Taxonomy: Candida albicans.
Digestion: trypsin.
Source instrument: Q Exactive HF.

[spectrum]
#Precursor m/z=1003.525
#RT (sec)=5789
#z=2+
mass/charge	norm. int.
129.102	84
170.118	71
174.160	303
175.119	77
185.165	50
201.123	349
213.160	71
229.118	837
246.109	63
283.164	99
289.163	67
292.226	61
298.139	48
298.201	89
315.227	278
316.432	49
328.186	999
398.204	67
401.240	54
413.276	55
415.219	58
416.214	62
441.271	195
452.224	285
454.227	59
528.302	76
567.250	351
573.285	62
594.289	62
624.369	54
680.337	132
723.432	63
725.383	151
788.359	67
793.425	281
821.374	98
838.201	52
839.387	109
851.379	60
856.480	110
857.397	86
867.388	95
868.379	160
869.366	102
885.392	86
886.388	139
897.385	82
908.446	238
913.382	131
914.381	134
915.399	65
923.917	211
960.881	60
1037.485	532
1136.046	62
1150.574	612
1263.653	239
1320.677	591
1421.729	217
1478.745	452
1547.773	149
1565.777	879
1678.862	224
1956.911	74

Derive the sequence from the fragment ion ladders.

The uncharged mass of the precursor at m/z 1003.525 (2+) is 2005.035 Da.

y ions, from the C-terminus, starting at water plus a proton (19.018):
y1 175.119: +156.101 = R
y2 289.163: +114.044 = N
y3 452.224: +163.061 = Y
y4 567.250: +115.026 = D
y5 680.337: +113.087 = L/I
y6 793.425: +113.088 = L/I
y7 908.446: +115.021 = D
y8 1037.485: +129.039 = E
y9 1150.574: +113.089 = L/I
y10 1263.653: +113.079 = L/I
y11 1320.677: +57.024 = G
y12 1421.729: +101.052 = T
y13 1478.745: +57.016 = G
y14 1565.777: +87.032 = S
y15 1678.862: +113.085 = L/I
Delta (MH+ - last y): 327.18 = a gap of unknown composition

With a proton (1.007) as the starting point, the b ladder from the N-terminus reads:
b2 229.118: +228.111 = possibly D + L/I, or E + V, or M + P
b3 328.186: +99.068 = V
b4 441.271: +113.085 = L/I
b5 528.302: +87.031 = S
b(n) 856.480: +328.178 = a gap of unknown composition

Putting the steps together: <gap 228.111>VLSGTGLLEDLLDYNR. This is not a full sequence. L = Leu or Ile.

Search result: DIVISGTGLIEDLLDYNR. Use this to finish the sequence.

228.111: DI, 228.111 by calculation
Whole peptide: calculated 2005.037 Da, measured 2005.035.

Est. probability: 0.99
Fragment annotation: b3 328.186, y14 1565.777, b2 229.118, y9 1150.574, y11 1320.677, y8 1037.485, y13 1478.745, y4 567.250, a2 201.123, y3 452.224, y6 793.425, y10 1263.653, y7 908.446, y15 1678.862, y12 1421.729, b4 441.271, b8-18 725.383, y14-18 1547.773, y5 680.337, b9 856.480, y1 175.119, b5 528.302, int. IV 213.160, y2 289.163, int. SGT 246.109, a4 413.276, int. IV-28 185.165